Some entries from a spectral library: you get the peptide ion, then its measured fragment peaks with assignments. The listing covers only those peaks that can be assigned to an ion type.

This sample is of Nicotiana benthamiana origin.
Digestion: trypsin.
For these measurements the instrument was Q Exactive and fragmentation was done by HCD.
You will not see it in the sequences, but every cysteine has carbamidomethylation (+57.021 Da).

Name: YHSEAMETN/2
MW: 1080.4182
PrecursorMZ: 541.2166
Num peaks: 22
216.098 22 y2-H2O
217.082 57 y2-NH3
225.099 12 int(HS)
234.109 88 y2
261.090 9 int(ME)
273.134 15 a2
288.119 11 int(SEA)
301.130 100 b2
388.158 25 b3
425.176 11 int(HSEA)
450.679 12 y8-H2O²⁺
499.191 10 b4-H2O
517.203 12 b4
560.249 13 a5
570.230 14 b5-H2O
588.242 80 b5
701.273 18 b6-H2O
719.282 59 b6
830.315 19 b7-H2O
848.323 57 b7
931.367 18 b8-H2O
949.376 11 b8
Probability correct: 0.99

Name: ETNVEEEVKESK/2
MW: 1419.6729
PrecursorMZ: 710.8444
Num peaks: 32
186.124 16 int(NV-CO)
203.102 10 a2
213.087 17 b2-H2O
214.119 7 int(NV)
216.098 5 int(TN)
231.098 12 b2
234.145 23 y2
259.093 5 int(EE)
327.130 40 b3-H2O
345.140 29 b3
345.178 9 y3-H2O
363.188 11 y3
388.135 8 int(EEE)
416.215 14 a4
426.201 18 b4-H2O
444.210 13 b4
473.275 5 y4-H2O
487.204 4 int(VEEE)
491.284 21 y4
538.775 5 y9²⁺
587.288 5 y10-NH3²⁺
590.351 15 y5
595.801 11 y10²⁺
646.322 13 y11²⁺
701.839 31 parent-H2O²⁺
719.391 18 y6
830.425 10 y7-H2O
848.434 43 y7
959.471 20 y8-H2O
977.479 100 y8
1076.548 26 y9
1190.589 20 y10
Probability correct: 0.99